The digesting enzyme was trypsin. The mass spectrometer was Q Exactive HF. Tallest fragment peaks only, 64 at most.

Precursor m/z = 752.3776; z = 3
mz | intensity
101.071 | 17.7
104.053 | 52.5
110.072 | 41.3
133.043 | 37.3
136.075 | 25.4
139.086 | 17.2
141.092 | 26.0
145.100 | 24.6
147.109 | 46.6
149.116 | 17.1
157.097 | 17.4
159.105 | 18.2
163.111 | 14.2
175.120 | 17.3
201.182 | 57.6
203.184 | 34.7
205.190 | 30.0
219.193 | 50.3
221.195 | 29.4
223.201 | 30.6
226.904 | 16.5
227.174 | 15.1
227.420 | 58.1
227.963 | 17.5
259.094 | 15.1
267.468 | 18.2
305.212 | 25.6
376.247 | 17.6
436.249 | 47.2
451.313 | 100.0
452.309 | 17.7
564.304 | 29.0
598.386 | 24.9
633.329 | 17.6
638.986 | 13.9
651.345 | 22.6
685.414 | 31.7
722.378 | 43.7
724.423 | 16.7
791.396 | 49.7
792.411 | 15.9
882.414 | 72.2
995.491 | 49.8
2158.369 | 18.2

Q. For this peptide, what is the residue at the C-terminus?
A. Lysine (K).

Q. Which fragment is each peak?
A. [(451.313, "y(1)+"), (598.386, "y(2)+"), (685.414, "y(3)+"), (436.249, "b(1)+"), (564.304, "b(2)+"), (651.345, "b(3)+"), (722.378, "b(4)+"), (882.414, "b(5)+"), (995.491, "b(6)+"), (633.329, "b(3)-H2O+"), (101.071, "Q immonium"), (104.053, "M immonium"), (133.043, "C(cam) immonium"), (305.212, "intact tag")]

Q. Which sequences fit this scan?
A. [iTRAQ8plex]-MQSAC[Carbamidomethyl]LLSDMESFK[iTRAQ8plex] [99%]